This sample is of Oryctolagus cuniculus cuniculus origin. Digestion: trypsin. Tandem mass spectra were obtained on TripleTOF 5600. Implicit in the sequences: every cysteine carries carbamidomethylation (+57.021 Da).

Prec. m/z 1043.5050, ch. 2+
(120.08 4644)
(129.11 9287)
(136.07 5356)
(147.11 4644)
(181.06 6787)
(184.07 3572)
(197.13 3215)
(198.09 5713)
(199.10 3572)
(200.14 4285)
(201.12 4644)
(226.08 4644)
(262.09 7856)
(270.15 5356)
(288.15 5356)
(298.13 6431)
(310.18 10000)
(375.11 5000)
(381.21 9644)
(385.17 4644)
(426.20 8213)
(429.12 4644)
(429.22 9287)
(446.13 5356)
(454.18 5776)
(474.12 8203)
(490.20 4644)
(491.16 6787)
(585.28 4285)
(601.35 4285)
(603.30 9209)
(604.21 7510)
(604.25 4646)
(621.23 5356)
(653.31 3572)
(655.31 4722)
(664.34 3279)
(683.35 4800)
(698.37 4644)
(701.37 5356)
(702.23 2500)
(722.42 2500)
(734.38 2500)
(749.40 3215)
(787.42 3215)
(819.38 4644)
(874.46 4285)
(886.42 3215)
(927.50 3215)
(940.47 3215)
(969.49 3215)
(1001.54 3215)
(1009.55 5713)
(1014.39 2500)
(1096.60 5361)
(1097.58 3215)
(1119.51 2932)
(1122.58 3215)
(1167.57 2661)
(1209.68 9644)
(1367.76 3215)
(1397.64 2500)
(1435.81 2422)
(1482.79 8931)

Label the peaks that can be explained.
{"y1+": 147.11, "y2+": 310.18, "y3+": 381.21, "y6+": 722.42, "y9+": 1009.55, "y10+": 1096.60, "y11+": 1209.68, "y13+": 1367.76, "y14+": 1482.79, "b2+": 262.09, "b4+": 491.16, "b5+": 604.25, "b4-NH3+": 474.12, "b6-NH3+": 702.23, "internal M[Oxidation]DNL": 490.20, "immonium Y": 136.07}

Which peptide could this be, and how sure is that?
NM[Oxidation]DNLDSALSSLSDLLAYK, 99%

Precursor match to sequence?
Calculated m/z: 1043.5041; error: +0.9 ppm.

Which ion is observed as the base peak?
That peak, m/z 310.18, is y2+: the last 2 residues (YK), charge 1+.

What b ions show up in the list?
b2, b4 and b5.